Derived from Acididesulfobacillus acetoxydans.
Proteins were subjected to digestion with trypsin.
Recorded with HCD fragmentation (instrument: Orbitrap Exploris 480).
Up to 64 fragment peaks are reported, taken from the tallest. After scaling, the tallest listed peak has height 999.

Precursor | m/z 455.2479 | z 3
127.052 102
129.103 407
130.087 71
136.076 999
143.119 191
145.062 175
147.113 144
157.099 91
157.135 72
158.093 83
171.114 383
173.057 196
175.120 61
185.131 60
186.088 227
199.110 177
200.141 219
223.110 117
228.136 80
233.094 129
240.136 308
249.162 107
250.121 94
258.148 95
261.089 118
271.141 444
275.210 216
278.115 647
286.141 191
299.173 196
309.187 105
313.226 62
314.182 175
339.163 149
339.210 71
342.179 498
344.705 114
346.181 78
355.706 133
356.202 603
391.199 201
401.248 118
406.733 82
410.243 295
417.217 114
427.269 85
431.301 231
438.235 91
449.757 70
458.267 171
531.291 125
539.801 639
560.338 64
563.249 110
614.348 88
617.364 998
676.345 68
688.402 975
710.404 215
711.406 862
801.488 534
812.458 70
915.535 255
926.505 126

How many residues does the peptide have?
13 amino acid residues.

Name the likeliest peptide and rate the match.
DGIYNLAGEGVKK
Match probability: 0.99
Close rivals: none

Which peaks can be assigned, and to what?
y1-H2O 129.103 | y1-NH3 130.087 | Y immonium 136.076 | int GI-CO 143.119 | a2 145.062 | y1 147.113 | int GV 157.099 | int LA-CO 157.135 | int GI 171.114 | b2 173.057 | int LA 185.131 | int NL-CO 200.141 | int NL 228.136 | int YN-CO 250.121 | a3 258.148 | y2 275.210 | int YN 278.115 | b3 286.141 | int NLA 299.173 | y6++ 309.187 | y7++ 344.705 | int IYN 391.199 | y8++ 401.248 | y4 431.301 | y9-NH3++ 449.757 | y9++ 458.267 | y10-NH3++ 531.291 | y10++ 539.801 | y5 560.338 | b5 563.249 | y6 617.364 | y7 688.402 | y8 801.488 | y9 915.535

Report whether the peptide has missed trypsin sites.
After K12; 1 in total.

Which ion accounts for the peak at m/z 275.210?
m/z 275.210 represents y2, namely the last 2 residues (KK), charge 1+.

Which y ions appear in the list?
y1, y2, y4, y5, y6, y7, y8, y9 and y10.

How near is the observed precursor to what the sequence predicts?
The theoretical m/z is 455.2454, which gives an error of +5.5 ppm.